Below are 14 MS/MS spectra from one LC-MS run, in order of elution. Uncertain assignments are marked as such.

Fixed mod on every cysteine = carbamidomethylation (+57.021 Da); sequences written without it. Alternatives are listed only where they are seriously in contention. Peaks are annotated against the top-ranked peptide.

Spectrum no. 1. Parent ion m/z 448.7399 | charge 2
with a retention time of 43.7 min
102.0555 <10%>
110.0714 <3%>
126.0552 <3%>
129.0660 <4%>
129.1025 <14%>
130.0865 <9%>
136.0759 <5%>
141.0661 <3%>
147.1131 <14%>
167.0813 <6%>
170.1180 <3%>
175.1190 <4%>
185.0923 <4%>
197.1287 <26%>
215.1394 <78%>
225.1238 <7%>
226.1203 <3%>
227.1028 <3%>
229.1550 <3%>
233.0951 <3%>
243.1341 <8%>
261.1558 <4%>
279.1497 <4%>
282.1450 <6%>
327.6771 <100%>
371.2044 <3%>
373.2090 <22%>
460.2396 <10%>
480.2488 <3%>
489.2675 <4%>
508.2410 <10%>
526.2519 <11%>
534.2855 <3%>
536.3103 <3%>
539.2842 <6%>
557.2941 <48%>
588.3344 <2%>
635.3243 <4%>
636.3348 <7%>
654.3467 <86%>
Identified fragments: 102.0555 a1 | 129.1025 y1-H2O | 130.0865 y1-NH3 | 147.1131 y1 | 167.0813 int. PS-H2O | 185.0923 int. PS | 215.1394 a2 | 225.1238 b2-H2O | 227.1028 int. PE | 243.1341 b2 | 279.1497 y5^2 | 282.1450 int. PPS | 327.6771 y6^2 | 373.2090 y3 | 460.2396 y4 | 508.2410 int. PPSPE | 539.2842 y5-H2O | 557.2941 y5 | 636.3348 y6-H2O | 654.3467 y6
Hits:
1. ELPPSPEK (85%)
Monoisotopic mass: 895.4651 Da | Precursor error: +0.2 ppm | Share of listed intensity explained: 83% | Bond coverage: 5 of 7

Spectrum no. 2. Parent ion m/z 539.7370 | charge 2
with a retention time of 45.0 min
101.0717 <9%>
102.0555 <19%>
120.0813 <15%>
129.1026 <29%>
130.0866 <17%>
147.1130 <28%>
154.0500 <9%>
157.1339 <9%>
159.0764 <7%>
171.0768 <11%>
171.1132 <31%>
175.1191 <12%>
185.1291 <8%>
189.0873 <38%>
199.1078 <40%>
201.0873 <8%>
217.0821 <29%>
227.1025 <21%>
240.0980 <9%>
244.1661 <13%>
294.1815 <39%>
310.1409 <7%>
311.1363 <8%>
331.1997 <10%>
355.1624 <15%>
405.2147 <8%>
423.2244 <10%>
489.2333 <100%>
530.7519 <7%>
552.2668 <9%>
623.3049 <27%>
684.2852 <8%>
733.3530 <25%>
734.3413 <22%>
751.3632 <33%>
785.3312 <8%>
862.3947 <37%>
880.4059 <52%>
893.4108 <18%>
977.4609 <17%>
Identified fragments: 102.0555 immonium E | 129.1026 y1-H2O | 130.0866 y1-NH3 | 147.1130 y1 | 189.0873 a2 | 217.0821 b2 | 244.1661 y2 | 331.1997 y3 | 733.3530 y6 | 862.3947 y7
Hits:
1. SEESWESPK (90%)
Monoisotopic mass: 1077.4615 Da | Precursor error: -1.9 ppm | Share of listed intensity explained: 30% | Bond coverage: 5 of 8
Apparently also in the isolation window: TPEQAEEFK (2+, m/z 539.76): 199.1078 b2 | 294.1815 y2 | 423.2244 y3 | 552.2668 y4 | 623.3049 y5 | 751.3632 y6 | 785.3312 b7 | 880.4059 y7 | 977.4609 y8

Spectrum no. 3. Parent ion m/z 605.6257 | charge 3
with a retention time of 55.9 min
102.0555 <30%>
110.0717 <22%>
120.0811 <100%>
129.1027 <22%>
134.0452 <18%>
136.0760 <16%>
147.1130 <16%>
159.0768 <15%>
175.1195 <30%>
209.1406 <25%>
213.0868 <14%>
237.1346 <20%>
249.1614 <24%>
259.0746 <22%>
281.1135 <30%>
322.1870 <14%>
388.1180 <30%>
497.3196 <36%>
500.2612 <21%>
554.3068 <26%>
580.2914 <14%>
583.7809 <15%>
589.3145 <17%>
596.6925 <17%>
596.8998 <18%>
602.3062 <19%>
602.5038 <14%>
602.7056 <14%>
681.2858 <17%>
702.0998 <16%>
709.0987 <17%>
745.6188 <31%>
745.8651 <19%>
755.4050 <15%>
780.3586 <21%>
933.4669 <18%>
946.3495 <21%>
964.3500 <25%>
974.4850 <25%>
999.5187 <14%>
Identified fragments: 102.0555 a1 | 129.1027 y1-H2O | 147.1130 y1 | 213.0868 b2-CH4SO | 249.1614 y4^2 | 259.0746 b2-H2O | 388.1180 b3-H2O | 497.3196 y4 | 583.7809 y10-NH3^2 | 755.4050 y6
Hits:
1. EM(ox)ELIQNGEEEPPRK (60%)

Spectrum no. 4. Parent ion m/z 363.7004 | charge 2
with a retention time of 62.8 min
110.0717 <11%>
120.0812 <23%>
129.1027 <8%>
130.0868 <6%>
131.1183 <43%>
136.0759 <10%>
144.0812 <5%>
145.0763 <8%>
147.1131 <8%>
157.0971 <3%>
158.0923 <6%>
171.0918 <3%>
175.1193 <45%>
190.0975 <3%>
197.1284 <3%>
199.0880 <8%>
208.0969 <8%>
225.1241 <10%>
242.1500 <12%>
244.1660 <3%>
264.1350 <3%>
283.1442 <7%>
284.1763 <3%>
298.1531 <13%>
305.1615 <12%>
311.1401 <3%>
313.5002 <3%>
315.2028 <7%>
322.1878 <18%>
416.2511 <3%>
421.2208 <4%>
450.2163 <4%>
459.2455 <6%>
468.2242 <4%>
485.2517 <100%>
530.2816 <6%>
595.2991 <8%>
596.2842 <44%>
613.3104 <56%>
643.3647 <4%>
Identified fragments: no ion series assigned
Hits: not identified

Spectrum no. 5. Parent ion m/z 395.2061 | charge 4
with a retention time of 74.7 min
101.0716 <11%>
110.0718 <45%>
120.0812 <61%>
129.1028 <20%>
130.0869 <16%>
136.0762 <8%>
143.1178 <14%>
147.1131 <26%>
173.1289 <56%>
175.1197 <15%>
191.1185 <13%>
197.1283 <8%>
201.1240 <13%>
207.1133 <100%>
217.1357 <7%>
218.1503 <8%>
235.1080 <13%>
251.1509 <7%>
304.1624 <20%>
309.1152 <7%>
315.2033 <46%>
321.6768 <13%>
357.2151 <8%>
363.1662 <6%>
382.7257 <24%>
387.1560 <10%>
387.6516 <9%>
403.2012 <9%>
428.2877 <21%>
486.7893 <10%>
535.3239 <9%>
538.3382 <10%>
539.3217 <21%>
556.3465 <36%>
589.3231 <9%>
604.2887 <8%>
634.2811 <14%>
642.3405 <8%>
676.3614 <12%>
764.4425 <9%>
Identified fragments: no ion series assigned
Hits: none found

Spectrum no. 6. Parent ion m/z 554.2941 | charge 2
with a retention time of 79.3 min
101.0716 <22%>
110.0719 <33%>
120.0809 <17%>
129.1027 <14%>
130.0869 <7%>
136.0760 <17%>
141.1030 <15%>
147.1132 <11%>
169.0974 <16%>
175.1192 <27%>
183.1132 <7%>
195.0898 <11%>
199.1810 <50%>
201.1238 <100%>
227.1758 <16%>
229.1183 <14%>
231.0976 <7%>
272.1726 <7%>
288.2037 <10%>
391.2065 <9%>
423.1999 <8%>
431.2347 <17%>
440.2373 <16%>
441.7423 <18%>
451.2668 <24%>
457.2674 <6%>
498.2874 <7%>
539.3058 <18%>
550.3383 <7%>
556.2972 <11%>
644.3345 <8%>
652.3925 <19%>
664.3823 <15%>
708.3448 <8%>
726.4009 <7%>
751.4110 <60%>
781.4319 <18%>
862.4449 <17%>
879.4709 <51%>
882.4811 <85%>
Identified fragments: 101.0716 immonium Q | 136.0760 immonium Y | 175.1192 y1 | 201.1238 a2 | 229.1183 b2 | 288.2037 y2 | 431.2347 y7-H2O^2 | 440.2373 y7^2 | 451.2668 y3 | 550.3383 y4 | 664.3823 y5 | 751.4110 y6 | 862.4449 y7-NH3 | 879.4709 y7
Hits:
1. DIQSNVYIR (99%)
Monoisotopic mass: 1106.5720 Da | Precursor error: +1.5 ppm | Share of listed intensity explained: 48% | Bond coverage: 7 of 8

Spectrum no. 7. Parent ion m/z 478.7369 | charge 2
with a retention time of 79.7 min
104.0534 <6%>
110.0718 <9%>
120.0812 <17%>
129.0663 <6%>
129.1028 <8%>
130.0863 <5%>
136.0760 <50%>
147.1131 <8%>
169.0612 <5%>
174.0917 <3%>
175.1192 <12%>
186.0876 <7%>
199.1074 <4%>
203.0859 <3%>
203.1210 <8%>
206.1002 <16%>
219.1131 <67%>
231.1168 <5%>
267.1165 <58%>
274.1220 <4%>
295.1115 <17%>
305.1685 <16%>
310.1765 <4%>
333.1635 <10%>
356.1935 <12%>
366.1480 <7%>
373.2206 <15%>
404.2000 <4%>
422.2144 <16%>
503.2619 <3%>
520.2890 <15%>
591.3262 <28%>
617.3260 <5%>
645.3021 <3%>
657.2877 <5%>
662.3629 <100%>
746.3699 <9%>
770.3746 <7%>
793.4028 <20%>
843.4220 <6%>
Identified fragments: 104.0534 immonium M | 120.0812 immonium F | 136.0760 immonium Y | 175.1192 y1 | 199.1074 int. PT | 203.0859 int. MA | 219.1131 int. AF | 267.1165 a2 | 274.1220 int. MAA | 295.1115 b2 | 356.1935 y3-NH3 | 366.1480 b3 | 373.2206 y3 | 503.2619 y4-NH3 | 520.2890 y4 | 591.3262 y5 | 662.3629 y6 | 793.4028 y7
Hits:
1. YMAAFPTR (95%)
Monoisotopic mass: 955.4586 Da | Precursor error: +0.7 ppm | Share of listed intensity explained: 73% | Bond coverage: 6 of 7

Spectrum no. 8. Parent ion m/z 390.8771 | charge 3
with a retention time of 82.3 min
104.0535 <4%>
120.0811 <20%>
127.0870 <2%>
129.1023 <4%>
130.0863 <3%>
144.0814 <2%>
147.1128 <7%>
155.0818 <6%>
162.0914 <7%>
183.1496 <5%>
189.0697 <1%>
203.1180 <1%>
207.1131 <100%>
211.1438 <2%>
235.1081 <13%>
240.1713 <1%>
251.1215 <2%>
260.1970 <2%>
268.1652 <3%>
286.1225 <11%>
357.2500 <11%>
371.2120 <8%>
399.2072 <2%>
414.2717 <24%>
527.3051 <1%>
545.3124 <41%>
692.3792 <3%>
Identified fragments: no ion series assigned
Hits: no confident match

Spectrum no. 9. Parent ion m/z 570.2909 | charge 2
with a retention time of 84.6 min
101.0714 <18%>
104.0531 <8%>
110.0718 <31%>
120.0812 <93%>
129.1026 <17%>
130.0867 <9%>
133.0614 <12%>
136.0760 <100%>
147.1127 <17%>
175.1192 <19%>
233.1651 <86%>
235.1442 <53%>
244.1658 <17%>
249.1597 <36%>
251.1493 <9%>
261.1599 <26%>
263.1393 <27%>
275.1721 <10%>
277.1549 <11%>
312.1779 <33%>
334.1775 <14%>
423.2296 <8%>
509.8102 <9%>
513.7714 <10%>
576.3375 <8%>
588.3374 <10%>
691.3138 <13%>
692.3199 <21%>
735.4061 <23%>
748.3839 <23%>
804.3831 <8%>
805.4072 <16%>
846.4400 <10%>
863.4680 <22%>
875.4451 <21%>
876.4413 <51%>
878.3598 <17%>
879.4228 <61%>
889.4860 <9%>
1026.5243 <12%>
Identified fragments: 101.0714 immonium Q | 104.0531 immonium M | 120.0812 immonium F | 129.1026 y1-H2O | 130.0867 y1-NH3 | 147.1127 y1 | 233.1651 a2 | 261.1599 b2 | 275.1721 y2 | 576.3375 y5 | 748.3839 y7 | 879.4228 y8
Hits:
1. FIMGDSTIQK (90%)
Monoisotopic mass: 1138.5692 Da | Precursor error: -1.8 ppm | Share of listed intensity explained: 38% | Bond coverage: 5 of 9
Apparently also in the isolation window: IYQFTAATPK (2+, m/z 570.31): 244.1658 y2 | 277.1549 b2 | 588.3374 y6 | 735.4061 y7 | 863.4680 y8 | 1026.5243 y9

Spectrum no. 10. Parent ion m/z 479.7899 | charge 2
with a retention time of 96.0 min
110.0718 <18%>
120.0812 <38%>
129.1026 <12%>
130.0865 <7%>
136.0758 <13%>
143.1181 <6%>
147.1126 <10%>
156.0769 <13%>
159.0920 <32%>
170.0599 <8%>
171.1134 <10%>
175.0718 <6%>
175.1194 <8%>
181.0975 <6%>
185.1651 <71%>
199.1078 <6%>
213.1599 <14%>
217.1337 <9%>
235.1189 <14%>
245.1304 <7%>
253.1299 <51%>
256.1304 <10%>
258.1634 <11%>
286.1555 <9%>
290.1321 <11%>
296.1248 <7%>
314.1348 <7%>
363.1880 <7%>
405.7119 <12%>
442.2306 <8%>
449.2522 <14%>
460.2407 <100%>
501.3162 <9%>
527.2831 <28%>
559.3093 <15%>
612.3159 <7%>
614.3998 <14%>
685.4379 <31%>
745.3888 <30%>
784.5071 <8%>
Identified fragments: 175.0718 b2 | 175.1194 y1 | 256.1304 b3-H2O | 501.3162 y4 | 614.3998 y5 | 685.4379 y6 | 784.5071 y7
Hits:
1. SSVALNLVR (90%)
Monoisotopic mass: 957.5607 Da | Precursor error: +4.7 ppm | Share of listed intensity explained: 12% | Bond coverage: 5 of 8

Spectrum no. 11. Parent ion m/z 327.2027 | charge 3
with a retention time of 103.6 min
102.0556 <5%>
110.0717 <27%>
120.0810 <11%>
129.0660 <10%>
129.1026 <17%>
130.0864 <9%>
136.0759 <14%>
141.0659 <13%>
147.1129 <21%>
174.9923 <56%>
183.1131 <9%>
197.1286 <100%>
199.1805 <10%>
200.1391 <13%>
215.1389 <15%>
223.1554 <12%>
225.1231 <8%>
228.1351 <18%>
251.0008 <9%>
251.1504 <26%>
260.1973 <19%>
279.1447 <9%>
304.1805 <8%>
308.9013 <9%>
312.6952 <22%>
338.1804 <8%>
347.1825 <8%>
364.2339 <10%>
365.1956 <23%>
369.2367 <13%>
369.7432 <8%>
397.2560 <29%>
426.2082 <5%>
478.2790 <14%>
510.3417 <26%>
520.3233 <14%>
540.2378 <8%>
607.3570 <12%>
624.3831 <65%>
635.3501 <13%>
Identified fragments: 102.0556 a1 | 110.0717 immonium H | 129.1026 y1-H2O | 130.0864 y1-NH3 | 147.1129 y1 | 215.1389 a2 | 225.1231 b2-H2O | 260.1973 y2 | 304.1805 y5-NH3^2 | 312.6952 y5^2 | 364.2339 int. LHI | 365.1956 int. NLH | 369.2367 y6^2 | 397.2560 y3 | 478.2790 int. INLH | 510.3417 y4 | 607.3570 y5-NH3 | 624.3831 y5
Hits:
1. ELINLHIK (95%)
Monoisotopic mass: 978.5862 Da | Precursor error: +0.1 ppm | Share of listed intensity explained: 47% | Bond coverage: 6 of 7

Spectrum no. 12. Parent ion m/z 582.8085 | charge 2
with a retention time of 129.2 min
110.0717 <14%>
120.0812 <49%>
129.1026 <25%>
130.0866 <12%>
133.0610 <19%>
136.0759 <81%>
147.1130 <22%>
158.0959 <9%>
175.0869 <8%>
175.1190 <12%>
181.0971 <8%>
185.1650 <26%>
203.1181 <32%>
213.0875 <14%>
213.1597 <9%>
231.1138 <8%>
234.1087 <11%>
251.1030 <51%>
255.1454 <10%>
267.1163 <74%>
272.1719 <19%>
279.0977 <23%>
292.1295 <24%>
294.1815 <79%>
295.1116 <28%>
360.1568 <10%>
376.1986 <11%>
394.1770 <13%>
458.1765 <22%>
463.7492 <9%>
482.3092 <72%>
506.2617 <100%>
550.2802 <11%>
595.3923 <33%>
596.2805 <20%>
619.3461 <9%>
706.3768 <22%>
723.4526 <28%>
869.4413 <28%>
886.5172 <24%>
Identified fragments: 136.0759 immonium Y | 175.1190 y1 | 251.1030 a2 | 255.1454 y2-NH3 | 272.1719 y2 | 279.0977 b2 | 482.3092 y4 | 595.3923 y5 | 723.4526 y6 | 886.5172 y7
Hits:
1. DYYQLPIPR (95%)
Monoisotopic mass: 1163.5975 Da | Precursor error: +4.2 ppm | Share of listed intensity explained: 33% | Bond coverage: 6 of 8

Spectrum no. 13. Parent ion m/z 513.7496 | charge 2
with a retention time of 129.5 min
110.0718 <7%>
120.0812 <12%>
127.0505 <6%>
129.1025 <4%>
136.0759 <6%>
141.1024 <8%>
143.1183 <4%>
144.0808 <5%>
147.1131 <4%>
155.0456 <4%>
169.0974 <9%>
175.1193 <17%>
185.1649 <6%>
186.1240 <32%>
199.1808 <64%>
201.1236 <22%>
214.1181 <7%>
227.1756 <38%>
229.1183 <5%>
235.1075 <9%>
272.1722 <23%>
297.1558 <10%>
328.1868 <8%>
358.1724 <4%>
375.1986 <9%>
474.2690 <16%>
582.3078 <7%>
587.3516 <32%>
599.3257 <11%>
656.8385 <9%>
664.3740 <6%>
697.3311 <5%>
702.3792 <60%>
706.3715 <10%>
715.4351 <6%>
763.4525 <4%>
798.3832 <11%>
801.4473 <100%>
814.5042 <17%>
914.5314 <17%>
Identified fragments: 136.0759 immonium Y | 175.1193 y1 | 201.1236 b2 | 582.3078 y4 | 697.3311 y5
Hits:
1. SIEDYMLR (80%)

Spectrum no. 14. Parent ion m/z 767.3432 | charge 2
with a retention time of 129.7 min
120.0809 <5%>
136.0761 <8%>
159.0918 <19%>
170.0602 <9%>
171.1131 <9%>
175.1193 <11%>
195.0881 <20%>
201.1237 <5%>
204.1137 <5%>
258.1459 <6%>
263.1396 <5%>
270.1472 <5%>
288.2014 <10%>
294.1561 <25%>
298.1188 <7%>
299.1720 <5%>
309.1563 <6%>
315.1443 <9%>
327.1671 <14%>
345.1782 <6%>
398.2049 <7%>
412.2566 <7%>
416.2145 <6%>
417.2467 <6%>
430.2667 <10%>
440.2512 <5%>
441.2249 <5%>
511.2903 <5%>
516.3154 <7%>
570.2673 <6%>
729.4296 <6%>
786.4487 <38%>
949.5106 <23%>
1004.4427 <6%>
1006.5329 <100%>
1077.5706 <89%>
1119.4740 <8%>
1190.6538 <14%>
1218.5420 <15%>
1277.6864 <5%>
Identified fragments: no ion series assigned
Hits: no confident match
A peptide near this m/z would explain some peaks: LGSSLAGYGNVVELR (2+, m/z 767.92): 171.1131 b2 | 175.1193 y1 | 258.1459 b3 | 288.2014 y2 | 345.1782 b4 | 417.2467 y3 | 516.3154 y4 | 729.4296 y6 | 786.4487 y7 | 949.5106 y8 | 1006.5329 y9 | 1077.5706 y10 | 1190.6538 y11 | 1277.6864 y12

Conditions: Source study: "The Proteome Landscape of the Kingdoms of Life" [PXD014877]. The sample: organism: Gallus gallus; fraction: high-pH fraction 7. Digestion protease: trypsin. Fragmentation by HCD; spectra measured on Q Exactive.